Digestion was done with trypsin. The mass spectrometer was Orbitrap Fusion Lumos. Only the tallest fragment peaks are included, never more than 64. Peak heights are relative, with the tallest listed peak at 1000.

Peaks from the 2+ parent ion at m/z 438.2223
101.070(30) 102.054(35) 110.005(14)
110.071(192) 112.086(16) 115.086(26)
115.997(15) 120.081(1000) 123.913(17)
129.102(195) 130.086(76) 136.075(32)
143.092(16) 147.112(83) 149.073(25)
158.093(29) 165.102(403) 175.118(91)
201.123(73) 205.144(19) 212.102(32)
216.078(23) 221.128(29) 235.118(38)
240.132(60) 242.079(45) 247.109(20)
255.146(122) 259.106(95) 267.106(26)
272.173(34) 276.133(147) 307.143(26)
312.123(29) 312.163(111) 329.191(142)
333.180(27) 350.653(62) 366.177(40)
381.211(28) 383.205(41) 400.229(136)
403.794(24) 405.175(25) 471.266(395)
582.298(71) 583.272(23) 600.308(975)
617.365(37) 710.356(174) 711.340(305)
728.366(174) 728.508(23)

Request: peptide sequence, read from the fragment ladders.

Precursor (2+) at m/z 438.2223: neutral mass 874.430 Da.

The y series goes from the C-terminus, and its starting value is water plus a proton (19.018):
y1 175.118: +156.100 = R
y2 272.173: +97.055 = P
y3 329.191: +57.018 = G
y4 400.229: +71.038 = A
y5 471.266: +71.037 = A
y6 600.308: +129.042 = E
y7 728.366: +128.058 = Q
How far from the last y ion to MH+? 147.07 = F

Beginning at a proton (1.007), read the b ions from the N-terminus:
b2 276.133: +275.126 = a gap that may be F + Q, or K + M(+15.99) (this step gives no order)
b3 405.175: +129.042 = E

FQEAAGPR, calculated mass 874.430 Da, is the peptide that was matched.

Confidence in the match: very high, 99%
Matched peaks: y1 at 175.118 | y2 at 272.173 | y3 at 329.191 | y4 at 400.229 | y5 at 471.266 | y6 at 600.308 | y7 at 728.366 | b2 at 276.133 | b3 at 405.175 | y1-17 at 158.093 | y2-17 at 255.146 | y3-17 at 312.163 | y4-17 at 383.205 | y6-18 at 582.298 | y7-18 at 710.356 | y7-17 at 711.340 | b2-17 at 259.106 | Q immonium at 101.070 | E immonium at 102.054 | R-17 immonium at 112.086 | F immonium at 120.081